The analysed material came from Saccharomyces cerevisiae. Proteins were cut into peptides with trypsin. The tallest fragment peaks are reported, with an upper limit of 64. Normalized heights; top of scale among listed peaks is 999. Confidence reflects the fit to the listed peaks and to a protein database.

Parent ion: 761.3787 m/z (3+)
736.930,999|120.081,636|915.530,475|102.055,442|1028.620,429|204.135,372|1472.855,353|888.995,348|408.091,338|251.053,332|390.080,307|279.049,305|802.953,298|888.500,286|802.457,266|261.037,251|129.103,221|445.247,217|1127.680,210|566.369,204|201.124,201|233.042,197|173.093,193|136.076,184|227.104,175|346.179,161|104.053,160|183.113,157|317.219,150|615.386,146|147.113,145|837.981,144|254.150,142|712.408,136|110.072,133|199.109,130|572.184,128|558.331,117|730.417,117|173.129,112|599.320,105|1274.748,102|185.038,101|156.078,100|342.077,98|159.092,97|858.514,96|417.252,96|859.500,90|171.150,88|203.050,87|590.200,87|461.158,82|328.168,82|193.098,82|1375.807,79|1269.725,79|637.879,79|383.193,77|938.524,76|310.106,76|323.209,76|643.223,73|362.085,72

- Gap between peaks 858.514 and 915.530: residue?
  Peak-to-peak difference 57.016; matches glycine (G), residue mass 57.021.

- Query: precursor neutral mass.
  The value is 2281.114 Da, the product of (m/z − 1.00728) and 3.

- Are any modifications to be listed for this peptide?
  Affirmative: methylthio (MMTS) blocking on C2.

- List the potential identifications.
  EC[Methylthio]EVTAMPTFVLGKDGQLIGK (very strong)

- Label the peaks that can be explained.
  102.055,a1
104.053,imm M
120.081,imm F
129.103,y1-H2O
147.113,y1
173.093,int TA
173.129,int VT-CO
183.113,int VT-H2O
199.109,int PT
201.124,int VT
204.135,y2
251.053,a2
261.037,b2-H2O
279.049,b2
317.219,y3
328.168,int PTF-H2O
346.179,int PTF
390.080,b3-H2O
408.091,b3
417.252,int FVLG
445.247,int PTFV
558.331,int PTFVL
590.200,b5-H2O
615.386,y6
637.879,y12++
712.408,y7-H2O
730.417,y7
736.930,y14++
802.457,y15++
802.953,y15++ isotope
837.981,y16++
858.514,y8
888.500,y17++
888.995,y17++ isotope
915.530,y9
1028.620,y10
1127.680,y11
1274.748,y12
1375.807,y13
1472.855,y14